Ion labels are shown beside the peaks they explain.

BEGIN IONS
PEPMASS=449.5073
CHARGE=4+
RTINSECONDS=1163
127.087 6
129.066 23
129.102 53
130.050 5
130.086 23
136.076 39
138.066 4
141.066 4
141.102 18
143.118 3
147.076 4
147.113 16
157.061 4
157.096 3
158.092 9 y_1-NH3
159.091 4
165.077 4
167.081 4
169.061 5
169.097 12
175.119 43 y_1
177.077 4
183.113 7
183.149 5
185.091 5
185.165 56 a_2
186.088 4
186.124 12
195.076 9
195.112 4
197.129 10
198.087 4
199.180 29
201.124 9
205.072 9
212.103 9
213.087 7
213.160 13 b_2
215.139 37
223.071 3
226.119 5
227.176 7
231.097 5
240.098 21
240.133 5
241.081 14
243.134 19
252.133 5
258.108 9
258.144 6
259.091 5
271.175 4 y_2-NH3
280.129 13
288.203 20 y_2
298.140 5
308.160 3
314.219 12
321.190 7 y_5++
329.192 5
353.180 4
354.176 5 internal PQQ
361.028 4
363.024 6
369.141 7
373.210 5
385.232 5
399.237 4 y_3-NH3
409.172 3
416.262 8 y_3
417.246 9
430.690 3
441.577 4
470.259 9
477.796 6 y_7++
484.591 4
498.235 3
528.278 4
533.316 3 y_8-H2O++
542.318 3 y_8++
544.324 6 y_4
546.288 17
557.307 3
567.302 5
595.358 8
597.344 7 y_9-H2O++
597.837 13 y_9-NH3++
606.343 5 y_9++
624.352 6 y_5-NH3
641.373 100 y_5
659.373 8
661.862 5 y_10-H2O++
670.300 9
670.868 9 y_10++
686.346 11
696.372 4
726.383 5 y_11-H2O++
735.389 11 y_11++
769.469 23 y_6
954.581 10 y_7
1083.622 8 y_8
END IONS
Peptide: VLLEEQEK(+57.02)KPQQLR
Confidence: fairly high
Formula: C78H135N23O25
Calculated monoisotopic mass: 1793.9999 Da
Mass error: +0.1 ppm
Explained intensity: 37%
Cleavages seen: 12 of 13
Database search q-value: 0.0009
Observed mass: 1794.000 Da
Order taken from the database: V1-L2

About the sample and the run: Protease: trypsin. The experiment used HCD for fragmentation.